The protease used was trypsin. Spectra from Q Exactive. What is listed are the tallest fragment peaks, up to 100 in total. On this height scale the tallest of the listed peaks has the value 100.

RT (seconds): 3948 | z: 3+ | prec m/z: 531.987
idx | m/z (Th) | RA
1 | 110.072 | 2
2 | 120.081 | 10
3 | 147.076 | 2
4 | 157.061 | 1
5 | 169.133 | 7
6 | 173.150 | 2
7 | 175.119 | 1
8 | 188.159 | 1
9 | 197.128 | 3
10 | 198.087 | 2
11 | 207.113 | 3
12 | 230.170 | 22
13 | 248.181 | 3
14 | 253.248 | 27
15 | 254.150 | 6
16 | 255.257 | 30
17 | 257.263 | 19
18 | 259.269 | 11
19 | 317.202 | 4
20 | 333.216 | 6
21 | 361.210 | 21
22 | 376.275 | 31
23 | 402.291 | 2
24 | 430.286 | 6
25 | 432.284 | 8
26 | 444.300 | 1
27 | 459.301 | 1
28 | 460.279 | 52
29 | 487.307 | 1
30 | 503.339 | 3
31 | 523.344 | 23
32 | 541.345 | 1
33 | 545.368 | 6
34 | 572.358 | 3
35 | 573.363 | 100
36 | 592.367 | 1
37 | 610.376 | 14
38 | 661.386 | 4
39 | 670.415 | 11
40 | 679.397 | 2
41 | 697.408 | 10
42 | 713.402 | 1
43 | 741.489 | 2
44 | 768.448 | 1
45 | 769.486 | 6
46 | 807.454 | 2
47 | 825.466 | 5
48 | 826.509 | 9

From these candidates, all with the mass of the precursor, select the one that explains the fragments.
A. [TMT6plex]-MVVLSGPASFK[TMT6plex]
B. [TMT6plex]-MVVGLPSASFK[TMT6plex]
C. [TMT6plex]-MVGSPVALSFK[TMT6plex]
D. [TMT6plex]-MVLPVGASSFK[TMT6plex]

Candidate D: [TMT6plex]-MVLPVGASSFK[TMT6plex].

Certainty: 99%
Peak assignments: 376.275 = y1; 523.344 = y2; 610.376 = y3; 697.408 = y4; 768.448 = y5; 825.466 = y6; 361.210 = b1; 460.279 = b2; 573.363 = b3; 670.415 = b4; 769.486 = b5; 826.509 = b6; 592.367 = y3-H2O; 679.397 = y4-H2O; 807.454 = y6-H2O; 333.216 = a1; 432.284 = a2; 545.368 = a3; 741.489 = a5; 169.133 = int PV-CO; 197.128 = int PV; 254.150 = int PVG; 120.081 = imm(F); 230.170 = tag ion